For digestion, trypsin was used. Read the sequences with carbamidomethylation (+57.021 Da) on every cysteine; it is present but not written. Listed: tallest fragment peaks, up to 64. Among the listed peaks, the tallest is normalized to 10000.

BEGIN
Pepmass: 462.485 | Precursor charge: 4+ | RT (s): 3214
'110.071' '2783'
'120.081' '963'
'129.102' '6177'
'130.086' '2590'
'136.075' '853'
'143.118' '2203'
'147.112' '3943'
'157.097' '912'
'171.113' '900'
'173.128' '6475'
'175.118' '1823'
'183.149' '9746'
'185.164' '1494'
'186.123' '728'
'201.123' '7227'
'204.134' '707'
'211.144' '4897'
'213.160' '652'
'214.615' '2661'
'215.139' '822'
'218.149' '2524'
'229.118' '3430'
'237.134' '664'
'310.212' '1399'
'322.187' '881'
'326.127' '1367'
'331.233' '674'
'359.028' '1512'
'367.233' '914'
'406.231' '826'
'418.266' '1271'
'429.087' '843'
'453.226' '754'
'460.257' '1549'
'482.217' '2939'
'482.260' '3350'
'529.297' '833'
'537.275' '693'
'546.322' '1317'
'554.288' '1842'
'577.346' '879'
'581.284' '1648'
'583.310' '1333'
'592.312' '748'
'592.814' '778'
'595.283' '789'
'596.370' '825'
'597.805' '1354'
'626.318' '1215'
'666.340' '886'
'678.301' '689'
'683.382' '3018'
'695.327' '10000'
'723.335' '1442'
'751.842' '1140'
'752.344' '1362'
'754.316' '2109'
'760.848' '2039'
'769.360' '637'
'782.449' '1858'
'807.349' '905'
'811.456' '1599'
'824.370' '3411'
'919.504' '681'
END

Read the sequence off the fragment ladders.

From precursor m/z 462.485 and charge 4+, the neutral mass comes to 1845.911 Da.

Series: y; read from: C-terminus; start: water plus a proton (19.018):
y1 147.112: +128.094 = K
y2 218.149: +71.037 = A
y3 331.233: +113.084 = L/I
y4 418.266: +87.033 = S
y5 546.322: +128.056 = Q
y6 683.382: +137.060 = H
y7 782.449: +99.067 = V
y8 919.504: +137.055 = H
What remains between the final y ion and the whole peptide (MH+)? 927.41 = unidentified residues

The b ladder begins at 1.007 (a proton) and is read from the N-terminus:
b2 211.144: +210.137 = a gap (could be L/I + P, in either order)
b3 310.212: +99.068 = V
b4 367.233: +57.021 = G
b5 482.260: +115.027 = D

From b 482.260, y 919.504 and the neutral mass: 446.16 = unidentified residues

So far the sequence reads [210.137]VGD[446.16]HVHQSLAK, with masses in place of the unread parts. Leu and Ile weigh the same, so both are written L.

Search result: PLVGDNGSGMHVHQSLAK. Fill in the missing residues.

PL accounts for the 210.137 gap (calc. 210.137).
NGSGM accounts for the 446.16 gap (calc. 446.158).
Whole peptide: calculated 1845.916 Da, measured 1845.911.

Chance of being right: 0.99
Peak identities: 147.112: y1 | 218.149: y2 | 331.233: y3 | 418.266: y4 | 546.322: y5 | 683.382: y6 | 782.449: y7 | 919.504: y8 | 460.257: y8++ | 554.288: y10++ | 597.805: y11++ | 626.318: y12++ | 769.360: y15++ | 211.144: b2 | 310.212: b3 | 367.233: b4 | 482.260: b5 | 129.102: y1-H2O | 130.086: y1-NH3 | 201.123: y2-NH3 | 529.297: y5-NH3 | 760.848: y15-NH3++ | 723.335: b8-NH3 | 183.149: a2 | 157.097: internal VG | 185.164: internal LV-CO | 213.160: internal LV | 237.134: internal HV | 326.127: internal GMH | 110.071: imm. H